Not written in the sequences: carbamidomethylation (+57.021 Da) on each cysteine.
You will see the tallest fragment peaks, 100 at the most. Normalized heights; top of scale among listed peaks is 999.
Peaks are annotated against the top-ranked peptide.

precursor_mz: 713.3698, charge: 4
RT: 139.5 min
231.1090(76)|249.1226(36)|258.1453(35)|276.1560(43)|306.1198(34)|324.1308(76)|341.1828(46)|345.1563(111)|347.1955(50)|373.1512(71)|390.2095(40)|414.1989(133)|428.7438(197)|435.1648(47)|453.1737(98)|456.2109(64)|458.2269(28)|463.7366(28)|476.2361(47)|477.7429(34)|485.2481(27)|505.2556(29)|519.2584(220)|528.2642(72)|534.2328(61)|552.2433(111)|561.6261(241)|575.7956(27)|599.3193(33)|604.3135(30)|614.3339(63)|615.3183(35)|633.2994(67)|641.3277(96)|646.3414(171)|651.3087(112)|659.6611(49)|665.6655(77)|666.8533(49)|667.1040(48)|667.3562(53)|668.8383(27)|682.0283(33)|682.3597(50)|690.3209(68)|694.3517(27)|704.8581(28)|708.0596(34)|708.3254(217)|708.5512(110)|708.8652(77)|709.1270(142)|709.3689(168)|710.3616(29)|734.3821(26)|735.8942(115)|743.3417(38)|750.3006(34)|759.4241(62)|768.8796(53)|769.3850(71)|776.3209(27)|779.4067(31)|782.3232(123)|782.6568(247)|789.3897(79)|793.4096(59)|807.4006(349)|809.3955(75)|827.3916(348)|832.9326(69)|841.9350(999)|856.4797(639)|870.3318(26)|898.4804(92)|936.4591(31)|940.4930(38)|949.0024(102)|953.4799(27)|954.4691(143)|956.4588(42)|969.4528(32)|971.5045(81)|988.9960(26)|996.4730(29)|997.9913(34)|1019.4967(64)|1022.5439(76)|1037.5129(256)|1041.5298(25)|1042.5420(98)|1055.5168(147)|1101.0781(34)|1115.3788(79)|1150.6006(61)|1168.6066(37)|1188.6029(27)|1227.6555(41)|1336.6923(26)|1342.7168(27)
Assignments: 276.1560 y2 +EK, 347.1955 y3 +A, 476.2361 y4 +E, 646.3414 y6 +GL, 759.4241 y7 +L, 856.4797 y8 +P, 428.7438 y8++, 971.5045 y9 +D, 1042.5420 y10 +A, 1227.6555 y12 +GK, 614.3339 y12++, 735.8942 y14++ +KD, 793.4096 y15++ +D, 841.9350 y16++ +P, 561.6261 y16+++, 898.4804 y17++ +I, 599.3193 y17+++, 949.0024 y18++ +T, 1022.5439 y19++ +F, 682.0283 y19+++, 666.8533 y25++++, 324.1308 b3 +EGH, 453.1737 b4 +E, 552.2433 b5 +V, 651.3087 b6 +V, 708.3254 b7 +G, 807.4006 b8 +V, 954.4691 b9 +F, 477.7429 b9++, 1055.5168 b10 +T, 528.2642 b10++, 1168.6066 b11 +I, 940.4930 b18++, 997.9913 b19++ +D, 665.6655 b19+++, 258.1453 y2-H2O, 458.2269 y4-H2O, 832.9326 y16-H2O++, 306.1198 b3-H2O, 435.1648 b4-H2O, 534.2328 b5-H2O, 633.2994 b6-H2O, 690.3209 b7-H2O, 789.3897 b8-H2O, 936.4591 b9-H2O, 1037.5129 b10-H2O, 519.2584 b10-H2O++, 1150.6006 b11-H2O, 575.7956 b11-H2O++, 988.9960 b19-H2O++, 779.4067 a8, 708.8652 parent-H2O++++, 249.1226 int. FT, 341.1828 int. PDK, 456.2109 int. PDKD, 641.3277 int. PDKDGK, 667.1040 y25++++ iso1, 667.3562 y25++++ iso2, 682.3597 y19+++ iso1
Best hit: EGHEVVGVFTIPDKDGKADPLGLEAEK
Conf.: 0.99
Modified residues: none | Elemental formula: C126H200N32O43 | Calculated monoisotopic mass: 2849.4447 Da | Mass error: +1.9 ppm | Explained intensity: 71% | Bond coverage: 21 of 26 | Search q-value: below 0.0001 | Protein: Cytosolic 10-formyltetrahydrofolate dehydrogenase (Aldh1l1, Q8R0Y6) | Taxon: Mus musculus | Residues the ladder does not order: E1-G2, K14-D15, G16-K17, G22-L23, E26-K27

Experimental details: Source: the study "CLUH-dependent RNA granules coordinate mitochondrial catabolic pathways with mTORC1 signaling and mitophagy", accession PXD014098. Origin (species): Mus musculus. Sample conditions: material: primary hepatocytes; genotype: liver-specific Cluh knockout. The protein sample was treated with trypsin for digestion. Acquired on Q Exactive with HCD.